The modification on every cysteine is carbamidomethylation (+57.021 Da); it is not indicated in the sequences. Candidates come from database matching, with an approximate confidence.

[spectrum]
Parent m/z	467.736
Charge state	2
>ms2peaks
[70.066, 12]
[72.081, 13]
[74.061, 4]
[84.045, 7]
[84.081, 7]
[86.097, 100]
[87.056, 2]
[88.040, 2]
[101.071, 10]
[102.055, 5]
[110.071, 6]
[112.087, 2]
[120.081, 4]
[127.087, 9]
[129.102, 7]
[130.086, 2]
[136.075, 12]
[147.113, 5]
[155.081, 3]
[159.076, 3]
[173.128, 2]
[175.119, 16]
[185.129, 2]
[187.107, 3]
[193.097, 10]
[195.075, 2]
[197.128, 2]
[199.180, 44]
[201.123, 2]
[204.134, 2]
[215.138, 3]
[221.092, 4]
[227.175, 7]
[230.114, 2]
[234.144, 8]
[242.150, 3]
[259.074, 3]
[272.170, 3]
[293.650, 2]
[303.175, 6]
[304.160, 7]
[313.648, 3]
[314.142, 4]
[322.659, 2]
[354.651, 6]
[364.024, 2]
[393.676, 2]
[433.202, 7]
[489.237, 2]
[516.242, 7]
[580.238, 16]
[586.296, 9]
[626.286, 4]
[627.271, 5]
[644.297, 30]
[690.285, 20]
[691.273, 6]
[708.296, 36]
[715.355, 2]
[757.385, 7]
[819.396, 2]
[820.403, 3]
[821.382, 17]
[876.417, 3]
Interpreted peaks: 175.12 = y1+ +R, 304.16 = y2+ +E, 433.20 = y3+ +E, 580.24 = y4+ +M[+15.9949], 708.30 = y5+ +Q, 354.65 = y5++, 821.38 = y6+ +L, 227.18 = b2+ +LL, 516.24 = y4-CH4SO+, 644.30 = y5-CH4SO+, 690.29 = y5-H2O+, 691.27 = y5-NH3+, 757.39 = y6-CH4SO+, 199.18 = a2+, 242.15 = int. LQ, 84.05 = E-H2O immonium, 86.10 = L/I immonium, 101.07 = Q immonium, 102.06 = E immonium, 112.09 = R-NH3 immonium
Shortlist:
  LLQM[+15.9949]EER (99%)
Modifications: oxidation on M4
Elemental formula: C38H67N11O14S
Monoisotopic mass: 933.4590 Da
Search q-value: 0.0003
Measured neutral mass: 933.457 Da

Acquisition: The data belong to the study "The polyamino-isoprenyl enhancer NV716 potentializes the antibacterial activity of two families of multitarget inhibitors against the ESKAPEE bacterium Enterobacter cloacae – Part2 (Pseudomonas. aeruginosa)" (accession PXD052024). The sample under study is from Pseudomonas aeruginosa BWHPSA046. Recorded for this sample: strain: PAO1; material: total cell lysate; extract: streptavidin enrichment of desthiobiotin-clicked proteins. Enzyme: trypsin. The instrument used was Q Exactive Plus. Peaks come from MaxQuant's processed lists, in which most multiply charged fragments are given as 1+.